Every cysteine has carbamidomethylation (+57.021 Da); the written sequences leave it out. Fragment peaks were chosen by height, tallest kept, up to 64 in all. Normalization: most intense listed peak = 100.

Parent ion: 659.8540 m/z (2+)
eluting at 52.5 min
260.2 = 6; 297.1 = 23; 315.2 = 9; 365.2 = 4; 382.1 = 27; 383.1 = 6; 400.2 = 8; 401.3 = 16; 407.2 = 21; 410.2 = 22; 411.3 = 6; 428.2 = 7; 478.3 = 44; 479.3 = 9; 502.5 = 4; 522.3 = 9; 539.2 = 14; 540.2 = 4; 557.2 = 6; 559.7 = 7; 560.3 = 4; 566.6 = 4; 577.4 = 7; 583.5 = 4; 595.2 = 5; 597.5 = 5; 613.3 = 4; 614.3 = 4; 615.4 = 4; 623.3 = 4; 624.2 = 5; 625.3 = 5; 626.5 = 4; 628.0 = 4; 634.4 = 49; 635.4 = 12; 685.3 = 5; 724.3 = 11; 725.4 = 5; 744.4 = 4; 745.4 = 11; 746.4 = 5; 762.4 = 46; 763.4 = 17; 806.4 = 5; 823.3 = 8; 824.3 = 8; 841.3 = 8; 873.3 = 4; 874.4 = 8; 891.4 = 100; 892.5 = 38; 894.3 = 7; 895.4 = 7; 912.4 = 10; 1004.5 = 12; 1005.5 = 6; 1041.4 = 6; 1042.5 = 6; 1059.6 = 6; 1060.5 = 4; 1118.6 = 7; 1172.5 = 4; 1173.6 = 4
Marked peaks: y2 at 260.2; y3 at 407.2; y4 at 478.3; y5 at 577.4; y6 at 634.4; y7 at 762.4; y7²⁺ at 382.1; y8 at 891.4; y9 at 1004.5; y10 at 1118.6; b3 at 315.2; b4 at 428.2; b5 at 557.2; b6 at 685.3; b8 at 841.3; b9 at 912.4; b10 at 1059.6; b11 at 1172.5; y7-H2O at 744.4; y7-NH3 at 745.4; y8-NH3 at 874.4; b3-H2O at 297.1; b4-H2O at 410.2; b5-H2O at 539.2; b7-H2O at 724.3; b8-H2O at 823.3; b8-NH3 at 824.3; b10-H2O at 1041.4; b10-NH3 at 1042.5; a4 at 400.2; y4 iso1 at 479.3; y6 iso1 at 635.4; y7-NH3 iso1 at 746.4; y7 iso1 at 763.4; y8 iso1 at 892.5; y9 iso1 at 1005.5; b10 iso1 at 1060.5; b11 iso1 at 1173.6
Possible peptides:
1) EANIEQGVAFLK 99%
PTMs: none | Molecular formula: C59H95N15O19 | Theoretical neutral mass: 1317.6929 Da | Intensity explained: 81% | Cleavages seen: 10 of 11 | Precursor neutral mass: 1317.693 Da | Order taken from the database: E1-A2

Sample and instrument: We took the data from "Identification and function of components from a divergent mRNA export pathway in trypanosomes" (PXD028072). The sample analysed here came from Trypanosoma cruzi Dm28c. Experimental condition: strain: Dm28c; genotype: wild type. Protein cleavage by trypsin. The instrument in this experiment was LTQ Orbitrap XL ETD. Fragments were measured at unit resolution, so match them within 0.5 m/z.